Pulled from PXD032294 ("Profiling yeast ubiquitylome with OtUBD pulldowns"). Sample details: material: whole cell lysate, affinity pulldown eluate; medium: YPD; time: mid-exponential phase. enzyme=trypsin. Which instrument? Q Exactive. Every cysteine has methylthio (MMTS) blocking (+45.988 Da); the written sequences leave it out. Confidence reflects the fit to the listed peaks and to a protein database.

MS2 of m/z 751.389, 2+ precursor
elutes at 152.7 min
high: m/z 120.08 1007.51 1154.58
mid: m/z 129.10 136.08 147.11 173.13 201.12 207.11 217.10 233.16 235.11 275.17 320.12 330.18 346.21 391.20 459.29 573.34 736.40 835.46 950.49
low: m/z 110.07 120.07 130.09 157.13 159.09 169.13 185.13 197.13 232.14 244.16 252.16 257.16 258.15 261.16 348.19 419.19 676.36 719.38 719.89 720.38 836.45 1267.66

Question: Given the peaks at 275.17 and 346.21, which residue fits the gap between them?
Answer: Taking the difference yields 71.04, in agreement with alanine (A), residue mass 71.04.

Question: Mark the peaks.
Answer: 120.08 [F immonium]; 129.10 [y1-H2O]; 130.09 [y1-NH3]; 136.08 [Y immonium]; 147.11 [y1]; 157.13 [int LA-CO]; 173.13 [int SI-CO]; 185.13 [int LA]; 201.12 [int SI]; 207.11 [a2]; 217.10 [b2-H2O]; 233.16 [int IF-CO]; 235.11 [b2]; 257.16 [y2-H2O]; 258.15 [y2-NH3]; 261.16 [int IF]; 275.17 [y2]; 320.12 [int FGD]; 330.18 [b3-H2O]; 346.21 [y3]; 348.19 [b3]; 391.20 [int YNL]; 419.19 [int FGDV]; 459.29 [y4]; 573.34 [y5]; 736.40 [y6]; 835.46 [y7]; 950.49 [y8]; 1007.51 [y9]; 1154.58 [y10]; 1267.66 [y11]

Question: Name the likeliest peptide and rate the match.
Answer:
* FSIFGDVYNLAQK, 0.99

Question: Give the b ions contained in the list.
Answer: b2 and b3.

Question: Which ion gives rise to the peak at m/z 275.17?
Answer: That peak, m/z 275.17, is y2: the last 2 residues (QK), charge 1+.

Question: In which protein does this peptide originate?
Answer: CAAX prenyl protease 1 (STE24, P47154), residues 72 to 84.

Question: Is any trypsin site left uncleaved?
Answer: No, none.